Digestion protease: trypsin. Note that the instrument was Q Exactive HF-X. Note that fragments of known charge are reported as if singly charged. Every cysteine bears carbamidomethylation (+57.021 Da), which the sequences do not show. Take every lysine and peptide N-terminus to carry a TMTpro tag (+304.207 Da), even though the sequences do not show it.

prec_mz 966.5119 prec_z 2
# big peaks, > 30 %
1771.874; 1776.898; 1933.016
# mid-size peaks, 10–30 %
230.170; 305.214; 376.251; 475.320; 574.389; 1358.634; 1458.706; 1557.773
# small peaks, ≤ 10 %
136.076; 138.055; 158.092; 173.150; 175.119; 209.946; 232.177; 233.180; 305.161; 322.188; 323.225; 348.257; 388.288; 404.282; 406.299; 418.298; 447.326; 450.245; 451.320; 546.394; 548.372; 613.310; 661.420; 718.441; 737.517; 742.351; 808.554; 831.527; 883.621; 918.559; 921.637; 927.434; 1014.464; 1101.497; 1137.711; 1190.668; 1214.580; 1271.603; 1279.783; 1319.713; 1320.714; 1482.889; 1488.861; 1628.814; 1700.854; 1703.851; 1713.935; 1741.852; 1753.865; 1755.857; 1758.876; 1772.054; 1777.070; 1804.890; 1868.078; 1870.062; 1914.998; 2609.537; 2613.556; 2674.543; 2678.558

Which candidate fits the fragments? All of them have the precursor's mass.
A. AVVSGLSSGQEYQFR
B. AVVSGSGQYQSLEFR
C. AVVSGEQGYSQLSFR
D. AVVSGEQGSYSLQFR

Answer A: AVVSGLSSGQEYQFR.

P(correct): 99%
Assigned peaks: 136.08 [imm(Y)] | 158.09 [y1-NH3] | 175.12 [y1] | 305.16 [y2-NH3] | 305.21 [cleaved tag] | 322.19 [y2] | 348.26 [a1] | 376.25 [b1] | 447.33 [a2] | 450.25 [y3] | 475.32 [b2] | 546.39 [a3] | 574.39 [b3] | 613.31 [y4] | 661.42 [b4] | 718.44 [b5] | 742.35 [y5] | 831.53 [b6] | 918.56 [b7] | 927.43 [y7] | 1014.46 [y8] | 1101.50 [y9] | 1190.67 [b10] | 1214.58 [y10] | 1271.60 [y11] | 1319.71 [b11] | 1358.63 [y12]